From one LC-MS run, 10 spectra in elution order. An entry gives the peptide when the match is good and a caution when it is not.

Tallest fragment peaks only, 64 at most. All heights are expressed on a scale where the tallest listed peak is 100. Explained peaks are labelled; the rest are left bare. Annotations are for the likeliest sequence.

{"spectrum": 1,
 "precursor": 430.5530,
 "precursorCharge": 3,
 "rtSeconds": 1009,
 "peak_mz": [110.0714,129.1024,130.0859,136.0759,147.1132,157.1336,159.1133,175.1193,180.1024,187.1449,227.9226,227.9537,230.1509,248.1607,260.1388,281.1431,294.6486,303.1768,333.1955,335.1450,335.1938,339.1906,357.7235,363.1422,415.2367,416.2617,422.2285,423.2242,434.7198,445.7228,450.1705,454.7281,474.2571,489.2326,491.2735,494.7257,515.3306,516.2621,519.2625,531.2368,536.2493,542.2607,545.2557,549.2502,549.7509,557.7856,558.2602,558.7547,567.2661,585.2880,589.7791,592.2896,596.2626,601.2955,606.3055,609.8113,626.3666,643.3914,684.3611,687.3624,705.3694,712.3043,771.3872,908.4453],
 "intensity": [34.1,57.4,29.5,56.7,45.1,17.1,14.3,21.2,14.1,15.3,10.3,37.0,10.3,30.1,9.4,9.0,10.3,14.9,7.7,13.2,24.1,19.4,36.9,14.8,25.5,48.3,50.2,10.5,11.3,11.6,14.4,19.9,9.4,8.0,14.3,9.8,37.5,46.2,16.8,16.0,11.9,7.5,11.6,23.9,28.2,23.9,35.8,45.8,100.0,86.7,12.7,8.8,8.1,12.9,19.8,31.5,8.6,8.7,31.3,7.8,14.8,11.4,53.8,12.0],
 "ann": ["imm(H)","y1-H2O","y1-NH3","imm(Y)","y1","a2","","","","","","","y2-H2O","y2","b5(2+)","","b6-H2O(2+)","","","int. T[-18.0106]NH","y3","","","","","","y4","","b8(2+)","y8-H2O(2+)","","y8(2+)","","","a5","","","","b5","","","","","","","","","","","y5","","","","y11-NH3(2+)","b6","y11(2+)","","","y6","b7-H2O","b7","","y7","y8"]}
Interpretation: ALT[-18.0106]NHSVYSSTK
Certainty: 0.85
PTMs: dehydration on T3; Elemental formula: C56H88N16O19; Calculated mass: 1288.6412 Da; Error: -3.1 ppm; Share of listed intensity explained: 48%; Backbone bonds with an ion: 9 of 11; Order taken from the database: L2-N4

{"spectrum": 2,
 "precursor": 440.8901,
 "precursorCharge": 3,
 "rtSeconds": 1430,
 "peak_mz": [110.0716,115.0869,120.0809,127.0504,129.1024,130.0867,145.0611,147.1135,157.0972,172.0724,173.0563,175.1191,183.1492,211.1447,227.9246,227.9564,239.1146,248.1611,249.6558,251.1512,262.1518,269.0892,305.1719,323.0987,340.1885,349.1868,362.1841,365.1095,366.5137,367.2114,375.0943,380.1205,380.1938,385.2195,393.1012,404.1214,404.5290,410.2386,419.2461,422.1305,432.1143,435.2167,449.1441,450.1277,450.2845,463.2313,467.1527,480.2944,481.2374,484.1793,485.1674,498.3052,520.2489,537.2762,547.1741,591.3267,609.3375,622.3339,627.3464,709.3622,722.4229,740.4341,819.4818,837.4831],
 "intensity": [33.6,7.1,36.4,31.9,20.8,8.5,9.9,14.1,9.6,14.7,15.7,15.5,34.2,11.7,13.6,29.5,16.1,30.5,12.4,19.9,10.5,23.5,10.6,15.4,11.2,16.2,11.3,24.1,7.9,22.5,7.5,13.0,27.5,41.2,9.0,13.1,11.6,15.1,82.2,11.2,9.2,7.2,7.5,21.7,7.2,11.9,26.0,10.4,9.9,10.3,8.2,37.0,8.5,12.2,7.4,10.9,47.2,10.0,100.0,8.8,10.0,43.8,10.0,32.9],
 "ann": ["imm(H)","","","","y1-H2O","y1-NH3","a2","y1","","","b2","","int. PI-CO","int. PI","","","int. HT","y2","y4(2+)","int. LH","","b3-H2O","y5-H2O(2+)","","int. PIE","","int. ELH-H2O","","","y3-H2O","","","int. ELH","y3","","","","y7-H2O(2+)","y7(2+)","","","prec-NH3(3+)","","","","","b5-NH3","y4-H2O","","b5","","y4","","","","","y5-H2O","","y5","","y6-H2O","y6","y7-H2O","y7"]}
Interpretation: GDNQS[-18.0106]PIELHTK
Certainty: 0.35
Competing matches: GD[-18.0106]NQSPIELHTK 0.30; GDNQSPIE[-18.0106]LHTK 0.10
Positional isomers that this scan does not fully resolve.

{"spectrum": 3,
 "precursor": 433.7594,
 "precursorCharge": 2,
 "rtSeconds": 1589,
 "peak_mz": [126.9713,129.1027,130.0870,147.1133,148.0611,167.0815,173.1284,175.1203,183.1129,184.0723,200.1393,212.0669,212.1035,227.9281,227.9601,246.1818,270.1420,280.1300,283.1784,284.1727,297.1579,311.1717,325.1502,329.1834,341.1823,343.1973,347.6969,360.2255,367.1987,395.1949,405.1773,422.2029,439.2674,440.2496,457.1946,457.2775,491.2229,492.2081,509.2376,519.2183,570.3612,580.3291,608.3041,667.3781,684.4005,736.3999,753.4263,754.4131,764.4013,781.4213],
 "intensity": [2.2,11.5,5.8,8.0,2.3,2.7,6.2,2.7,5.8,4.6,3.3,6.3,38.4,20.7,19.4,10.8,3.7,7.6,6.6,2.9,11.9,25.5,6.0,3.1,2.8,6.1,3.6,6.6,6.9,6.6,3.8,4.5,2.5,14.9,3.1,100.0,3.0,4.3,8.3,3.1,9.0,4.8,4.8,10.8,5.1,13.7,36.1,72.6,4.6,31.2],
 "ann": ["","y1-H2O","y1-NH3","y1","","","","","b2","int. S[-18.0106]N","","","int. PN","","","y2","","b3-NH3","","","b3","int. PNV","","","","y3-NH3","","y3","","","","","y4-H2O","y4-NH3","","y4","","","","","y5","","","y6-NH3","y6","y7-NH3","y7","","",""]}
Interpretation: IS[-18.0106]NLPNVK
Certainty: 0.90
PTMs: dehydration on S2; Elemental formula: C39H67N11O11; Calculated mass: 865.5022 Da; Error: +2.4 ppm; Share of listed intensity explained: 57%; Backbone bonds with an ion: 7 of 7; Order taken from the database: none

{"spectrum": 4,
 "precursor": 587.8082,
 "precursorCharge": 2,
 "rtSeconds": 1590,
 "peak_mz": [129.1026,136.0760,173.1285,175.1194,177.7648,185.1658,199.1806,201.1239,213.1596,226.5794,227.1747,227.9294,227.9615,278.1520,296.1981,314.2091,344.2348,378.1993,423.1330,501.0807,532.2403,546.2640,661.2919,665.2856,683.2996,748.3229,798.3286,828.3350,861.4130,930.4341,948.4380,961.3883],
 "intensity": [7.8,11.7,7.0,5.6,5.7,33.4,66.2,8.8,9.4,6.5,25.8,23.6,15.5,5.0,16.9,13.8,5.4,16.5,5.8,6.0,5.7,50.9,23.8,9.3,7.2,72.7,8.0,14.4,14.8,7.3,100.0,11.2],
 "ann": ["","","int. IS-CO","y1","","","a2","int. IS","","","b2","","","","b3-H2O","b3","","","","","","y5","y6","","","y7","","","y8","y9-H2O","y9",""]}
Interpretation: IISISN[+0.9840]GGQER
Certainty: 0.99
PTMs: deamidation on N6; Elemental formula: C48H83N15O19; Calculated mass: 1173.5990 Da; Error: +2.5 ppm; Share of listed intensity explained: 67%; Backbone bonds with an ion: 6 of 10; Order taken from the database: G7-E10

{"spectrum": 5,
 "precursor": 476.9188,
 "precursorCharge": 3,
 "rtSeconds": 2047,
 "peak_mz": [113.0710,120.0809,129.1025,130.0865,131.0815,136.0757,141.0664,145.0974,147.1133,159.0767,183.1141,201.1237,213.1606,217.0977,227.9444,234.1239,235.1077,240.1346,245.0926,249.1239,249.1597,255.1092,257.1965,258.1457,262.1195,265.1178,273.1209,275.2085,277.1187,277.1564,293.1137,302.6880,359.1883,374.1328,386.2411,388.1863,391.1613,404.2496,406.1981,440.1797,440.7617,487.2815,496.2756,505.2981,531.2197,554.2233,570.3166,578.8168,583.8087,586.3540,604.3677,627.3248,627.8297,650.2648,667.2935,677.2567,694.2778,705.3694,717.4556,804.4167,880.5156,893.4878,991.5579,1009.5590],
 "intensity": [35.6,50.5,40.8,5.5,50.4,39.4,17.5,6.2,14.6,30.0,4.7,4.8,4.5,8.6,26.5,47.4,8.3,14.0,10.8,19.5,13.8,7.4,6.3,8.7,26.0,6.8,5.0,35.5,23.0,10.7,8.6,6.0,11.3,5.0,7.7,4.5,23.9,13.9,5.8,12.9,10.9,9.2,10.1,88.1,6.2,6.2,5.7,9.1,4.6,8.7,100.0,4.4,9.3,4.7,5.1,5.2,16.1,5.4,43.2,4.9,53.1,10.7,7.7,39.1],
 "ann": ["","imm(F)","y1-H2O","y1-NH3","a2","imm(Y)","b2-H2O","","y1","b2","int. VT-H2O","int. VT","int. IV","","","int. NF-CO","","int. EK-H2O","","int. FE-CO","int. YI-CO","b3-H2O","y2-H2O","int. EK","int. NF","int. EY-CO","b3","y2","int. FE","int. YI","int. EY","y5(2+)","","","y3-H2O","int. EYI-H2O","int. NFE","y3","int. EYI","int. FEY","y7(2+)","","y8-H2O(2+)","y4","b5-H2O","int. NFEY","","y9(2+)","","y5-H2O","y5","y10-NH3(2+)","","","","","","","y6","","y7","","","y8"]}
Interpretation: GTNFEYIVTEKK
Certainty: 0.99
PTMs: none; Elemental formula: C65H101N15O21; Calculated mass: 1427.7296 Da; Error: +3.4 ppm; Share of listed intensity explained: 83%; Backbone bonds with an ion: 10 of 11; Termini: one end was not made by the enzyme; Order taken from the database: G1-T2

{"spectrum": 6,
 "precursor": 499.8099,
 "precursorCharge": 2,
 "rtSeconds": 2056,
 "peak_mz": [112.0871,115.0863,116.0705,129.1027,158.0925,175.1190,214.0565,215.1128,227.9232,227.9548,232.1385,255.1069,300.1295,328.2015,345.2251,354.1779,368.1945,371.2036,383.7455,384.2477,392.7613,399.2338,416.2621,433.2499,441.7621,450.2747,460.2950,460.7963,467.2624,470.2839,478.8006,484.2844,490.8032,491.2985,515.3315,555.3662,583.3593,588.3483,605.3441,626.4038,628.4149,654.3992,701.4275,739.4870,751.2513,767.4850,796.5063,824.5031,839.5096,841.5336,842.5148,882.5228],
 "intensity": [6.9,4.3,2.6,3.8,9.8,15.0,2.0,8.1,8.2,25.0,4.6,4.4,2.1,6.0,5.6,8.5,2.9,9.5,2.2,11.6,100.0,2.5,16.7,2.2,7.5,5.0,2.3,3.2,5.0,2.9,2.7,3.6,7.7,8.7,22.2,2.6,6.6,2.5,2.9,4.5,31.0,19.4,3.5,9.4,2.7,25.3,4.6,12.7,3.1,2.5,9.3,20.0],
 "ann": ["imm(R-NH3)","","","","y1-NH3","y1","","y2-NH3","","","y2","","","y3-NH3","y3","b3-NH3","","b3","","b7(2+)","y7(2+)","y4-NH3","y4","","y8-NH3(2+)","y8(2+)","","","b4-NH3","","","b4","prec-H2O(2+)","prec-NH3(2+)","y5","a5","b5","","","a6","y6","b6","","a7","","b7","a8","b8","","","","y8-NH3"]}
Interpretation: VDRLVALGR
Certainty: 0.99
PTMs: none; Elemental formula: C43H79N15O12; Calculated mass: 997.6033 Da; Error: +2.0 ppm; Share of listed intensity explained: 80%; Backbone bonds with an ion: 8 of 8; Protein match: Isochorismatase domain-containing protein 2 isoform X1 (Isoc2, G5BVZ0); Termini: one end was not made by the enzyme; Order taken from the database: none

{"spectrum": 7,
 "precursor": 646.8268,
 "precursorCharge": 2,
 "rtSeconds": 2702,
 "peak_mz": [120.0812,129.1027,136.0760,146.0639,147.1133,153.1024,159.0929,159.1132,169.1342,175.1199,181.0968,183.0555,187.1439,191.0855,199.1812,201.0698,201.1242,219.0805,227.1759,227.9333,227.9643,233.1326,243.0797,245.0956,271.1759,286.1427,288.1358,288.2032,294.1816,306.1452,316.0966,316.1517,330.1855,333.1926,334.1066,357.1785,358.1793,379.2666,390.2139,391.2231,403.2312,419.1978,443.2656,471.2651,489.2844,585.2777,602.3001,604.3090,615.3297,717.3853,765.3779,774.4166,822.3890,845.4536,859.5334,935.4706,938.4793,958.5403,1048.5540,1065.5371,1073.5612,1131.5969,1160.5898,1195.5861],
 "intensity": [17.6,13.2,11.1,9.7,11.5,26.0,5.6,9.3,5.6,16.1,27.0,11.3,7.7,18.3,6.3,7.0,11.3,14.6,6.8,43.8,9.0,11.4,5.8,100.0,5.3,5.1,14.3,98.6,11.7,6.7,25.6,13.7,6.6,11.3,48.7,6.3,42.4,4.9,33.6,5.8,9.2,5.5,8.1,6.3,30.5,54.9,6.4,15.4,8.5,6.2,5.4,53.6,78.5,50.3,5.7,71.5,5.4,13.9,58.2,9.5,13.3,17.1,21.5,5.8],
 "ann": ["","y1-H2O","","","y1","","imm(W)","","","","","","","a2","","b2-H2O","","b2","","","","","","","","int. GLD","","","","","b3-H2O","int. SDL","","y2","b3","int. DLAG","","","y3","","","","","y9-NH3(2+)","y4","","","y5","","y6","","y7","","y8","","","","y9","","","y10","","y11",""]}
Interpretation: MSDLAGLDVGWK selected as M+1
Certainty: 0.99
PTMs: none; Elemental formula: C57H90N14O18S; Calculated mass: 1290.6278 Da; Share of listed intensity explained: 33%; Backbone bonds with an ion: 11 of 11; Order taken from the database: none

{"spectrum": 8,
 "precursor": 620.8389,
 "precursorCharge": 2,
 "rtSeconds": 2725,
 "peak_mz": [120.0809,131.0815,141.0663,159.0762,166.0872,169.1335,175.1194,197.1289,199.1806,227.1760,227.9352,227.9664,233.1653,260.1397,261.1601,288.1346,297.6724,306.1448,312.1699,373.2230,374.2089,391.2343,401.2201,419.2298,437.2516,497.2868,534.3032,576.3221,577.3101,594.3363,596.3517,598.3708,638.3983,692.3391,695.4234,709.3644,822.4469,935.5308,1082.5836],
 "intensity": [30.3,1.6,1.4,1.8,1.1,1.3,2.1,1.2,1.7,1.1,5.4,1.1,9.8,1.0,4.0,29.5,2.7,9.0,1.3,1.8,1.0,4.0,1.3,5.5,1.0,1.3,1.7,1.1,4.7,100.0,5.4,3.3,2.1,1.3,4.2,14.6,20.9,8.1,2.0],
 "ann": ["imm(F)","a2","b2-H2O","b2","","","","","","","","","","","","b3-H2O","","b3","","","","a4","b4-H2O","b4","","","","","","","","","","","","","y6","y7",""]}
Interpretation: GTFLSNKW[+31.9898]KK
Certainty: 0.30

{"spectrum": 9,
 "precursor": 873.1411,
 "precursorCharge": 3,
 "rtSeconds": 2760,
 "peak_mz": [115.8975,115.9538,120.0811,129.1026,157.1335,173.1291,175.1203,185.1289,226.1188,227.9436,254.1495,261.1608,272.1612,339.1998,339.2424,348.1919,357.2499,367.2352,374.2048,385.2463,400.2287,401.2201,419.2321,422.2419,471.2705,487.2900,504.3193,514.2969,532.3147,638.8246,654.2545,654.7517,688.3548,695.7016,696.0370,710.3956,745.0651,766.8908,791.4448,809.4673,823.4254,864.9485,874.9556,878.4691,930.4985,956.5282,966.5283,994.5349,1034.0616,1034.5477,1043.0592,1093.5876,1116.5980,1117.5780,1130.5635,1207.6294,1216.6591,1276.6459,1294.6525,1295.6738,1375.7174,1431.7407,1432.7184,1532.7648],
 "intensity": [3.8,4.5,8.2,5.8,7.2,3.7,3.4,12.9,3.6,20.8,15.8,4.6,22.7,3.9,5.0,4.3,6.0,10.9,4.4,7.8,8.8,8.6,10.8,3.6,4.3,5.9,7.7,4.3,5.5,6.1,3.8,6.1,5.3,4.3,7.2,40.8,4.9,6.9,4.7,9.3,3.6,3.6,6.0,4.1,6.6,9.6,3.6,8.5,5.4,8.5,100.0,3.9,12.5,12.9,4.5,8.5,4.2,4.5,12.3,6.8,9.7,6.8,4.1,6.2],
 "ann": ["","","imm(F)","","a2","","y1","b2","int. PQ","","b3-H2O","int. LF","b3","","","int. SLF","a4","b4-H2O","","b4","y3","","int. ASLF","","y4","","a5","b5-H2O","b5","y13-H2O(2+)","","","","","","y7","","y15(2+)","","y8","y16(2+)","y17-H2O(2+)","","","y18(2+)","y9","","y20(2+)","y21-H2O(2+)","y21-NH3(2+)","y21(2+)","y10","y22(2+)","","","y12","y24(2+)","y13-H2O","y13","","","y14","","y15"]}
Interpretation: LASLFPGAITLTHSGGHFVPAAAPQR selected as M+1
Certainty: 0.99
PTMs: none; Elemental formula: C120H186N34O32; Calculated mass: 2615.3972 Da; Share of listed intensity explained: 73%; Backbone bonds with an ion: 18 of 25; Order taken from the database: L1-A2, G7-A8, I9-T10, P20-A22, P24-Q25

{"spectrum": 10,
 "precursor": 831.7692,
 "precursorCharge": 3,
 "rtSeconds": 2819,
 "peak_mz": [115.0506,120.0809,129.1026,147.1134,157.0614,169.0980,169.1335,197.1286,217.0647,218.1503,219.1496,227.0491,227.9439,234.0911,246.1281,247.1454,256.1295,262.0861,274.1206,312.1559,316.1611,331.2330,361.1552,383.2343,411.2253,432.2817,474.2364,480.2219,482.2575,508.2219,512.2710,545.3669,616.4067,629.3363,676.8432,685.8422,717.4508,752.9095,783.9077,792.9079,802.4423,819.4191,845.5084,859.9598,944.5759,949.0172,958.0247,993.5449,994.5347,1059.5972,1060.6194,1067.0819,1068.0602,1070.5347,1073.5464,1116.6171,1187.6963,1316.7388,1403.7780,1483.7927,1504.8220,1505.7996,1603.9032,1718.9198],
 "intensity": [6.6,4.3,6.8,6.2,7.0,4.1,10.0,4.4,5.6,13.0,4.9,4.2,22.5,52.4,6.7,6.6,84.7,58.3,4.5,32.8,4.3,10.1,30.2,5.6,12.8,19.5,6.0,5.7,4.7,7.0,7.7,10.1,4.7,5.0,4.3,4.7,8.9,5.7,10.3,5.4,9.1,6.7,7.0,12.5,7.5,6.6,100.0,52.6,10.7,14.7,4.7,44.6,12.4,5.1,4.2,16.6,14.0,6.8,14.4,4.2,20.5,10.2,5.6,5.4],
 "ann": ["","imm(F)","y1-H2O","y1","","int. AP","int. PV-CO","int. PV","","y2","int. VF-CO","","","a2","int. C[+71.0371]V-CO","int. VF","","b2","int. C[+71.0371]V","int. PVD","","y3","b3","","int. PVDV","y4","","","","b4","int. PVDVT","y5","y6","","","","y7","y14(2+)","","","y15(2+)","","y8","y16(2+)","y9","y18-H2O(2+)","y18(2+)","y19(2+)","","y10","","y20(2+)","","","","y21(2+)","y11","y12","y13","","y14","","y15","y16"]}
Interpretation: SC[+71.0371]VFAPVDVTSEKDVQTALTLAK
Certainty: 0.75

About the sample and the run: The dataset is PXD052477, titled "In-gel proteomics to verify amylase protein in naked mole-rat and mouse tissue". The study covers Mus musculus and Heterocephalus glaber. Experimental condition: extract: in-gel tryptic digest. Digestion: trypsin. Setup: Orbitrap Exploris 480, HCD.